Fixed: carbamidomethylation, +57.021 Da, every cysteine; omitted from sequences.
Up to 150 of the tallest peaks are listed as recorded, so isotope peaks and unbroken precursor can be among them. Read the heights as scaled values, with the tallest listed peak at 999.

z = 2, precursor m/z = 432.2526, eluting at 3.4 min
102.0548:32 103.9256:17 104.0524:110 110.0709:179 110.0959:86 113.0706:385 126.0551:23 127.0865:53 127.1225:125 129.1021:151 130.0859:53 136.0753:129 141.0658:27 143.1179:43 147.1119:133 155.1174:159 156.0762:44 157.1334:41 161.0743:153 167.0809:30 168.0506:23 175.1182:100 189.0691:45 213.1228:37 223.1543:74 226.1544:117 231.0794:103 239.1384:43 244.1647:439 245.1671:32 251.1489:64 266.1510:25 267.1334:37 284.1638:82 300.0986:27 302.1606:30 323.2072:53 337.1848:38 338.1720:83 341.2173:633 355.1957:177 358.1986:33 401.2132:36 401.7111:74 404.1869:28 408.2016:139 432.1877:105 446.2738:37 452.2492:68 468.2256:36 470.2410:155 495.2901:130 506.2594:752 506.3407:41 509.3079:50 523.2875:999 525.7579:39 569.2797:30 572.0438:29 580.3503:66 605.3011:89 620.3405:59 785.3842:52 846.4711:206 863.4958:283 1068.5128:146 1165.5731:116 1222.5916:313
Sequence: KPEPAPPK
Assignment confidence: 0.50
Next best: KPEAPPPK (0.25)
Fragment matches for the leading candidate:
147.1119	y1
244.1647	y2
341.2173	y3
509.3079	y5
226.1544	b2
355.1957	b3
452.2492	b4
523.2875	b5
620.3405	b6
129.1021	y1-H2O
130.0859	y1-NH3
323.2072	y3-H2O
337.1848	b3-H2O
338.1720	b3-NH3
506.2594	b5-NH3
302.1606	b6-NH3^2
495.2901	a5
863.4958	prec
266.1510	internal PAP
102.0548	immonium E
245.1671	y2 isotope

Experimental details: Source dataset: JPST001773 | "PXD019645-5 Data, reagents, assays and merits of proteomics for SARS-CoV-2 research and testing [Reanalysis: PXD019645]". Deep-scale proteomes of cell line models used in SARS-CoV-2 research (Calu-3, Caco-2, ACE2-transfected A549, Vero E6) and proteome changes upon viral infection of Vero E6 cells, reanalysed here. Proteolysis: trypsin. The experiment used Orbitrap Fusion Lumos as its mass spectrometer.